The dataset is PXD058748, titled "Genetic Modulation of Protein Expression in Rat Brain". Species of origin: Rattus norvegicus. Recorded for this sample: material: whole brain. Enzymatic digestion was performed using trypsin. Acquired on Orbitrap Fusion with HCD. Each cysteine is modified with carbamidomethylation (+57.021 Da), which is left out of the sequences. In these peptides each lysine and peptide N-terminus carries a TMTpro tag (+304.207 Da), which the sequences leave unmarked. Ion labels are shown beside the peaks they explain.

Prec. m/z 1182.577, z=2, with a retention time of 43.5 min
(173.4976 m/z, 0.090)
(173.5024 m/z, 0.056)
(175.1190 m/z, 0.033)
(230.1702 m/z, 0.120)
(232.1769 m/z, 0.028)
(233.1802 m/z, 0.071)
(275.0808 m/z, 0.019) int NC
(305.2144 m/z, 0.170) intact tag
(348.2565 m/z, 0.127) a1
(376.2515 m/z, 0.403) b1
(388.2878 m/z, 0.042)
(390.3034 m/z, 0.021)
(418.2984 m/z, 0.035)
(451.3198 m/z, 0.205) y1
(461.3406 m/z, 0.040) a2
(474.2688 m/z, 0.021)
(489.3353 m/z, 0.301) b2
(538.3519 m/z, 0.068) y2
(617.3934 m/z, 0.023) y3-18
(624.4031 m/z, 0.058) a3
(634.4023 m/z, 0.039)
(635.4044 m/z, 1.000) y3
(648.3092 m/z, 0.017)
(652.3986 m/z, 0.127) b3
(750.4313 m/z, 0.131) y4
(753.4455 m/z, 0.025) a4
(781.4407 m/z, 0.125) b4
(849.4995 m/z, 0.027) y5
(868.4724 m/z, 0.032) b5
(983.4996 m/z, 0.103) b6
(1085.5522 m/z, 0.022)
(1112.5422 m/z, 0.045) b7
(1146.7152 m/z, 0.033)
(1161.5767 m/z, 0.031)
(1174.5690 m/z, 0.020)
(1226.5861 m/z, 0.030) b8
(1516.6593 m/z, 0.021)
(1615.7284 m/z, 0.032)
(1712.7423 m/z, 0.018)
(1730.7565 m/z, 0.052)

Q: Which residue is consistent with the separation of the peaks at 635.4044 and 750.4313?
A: Gap: 115.0269 | Match: aspartate (D) | Residue mass: 115.0269

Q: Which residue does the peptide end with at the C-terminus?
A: Lysine, symbol K.

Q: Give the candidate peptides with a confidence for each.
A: ALYESDENCEVDPSK, probability 99%

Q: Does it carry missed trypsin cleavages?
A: No missed cleavages.

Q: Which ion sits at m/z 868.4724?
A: The signal at m/z 868.4724 corresponds to b5, namely the first 5 residues (ALYES), charge 1+.

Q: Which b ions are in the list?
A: b1, b2, b3, b4, b5, b6, b7 and b8.

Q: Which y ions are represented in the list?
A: y1, y2, y3, y4 and y5.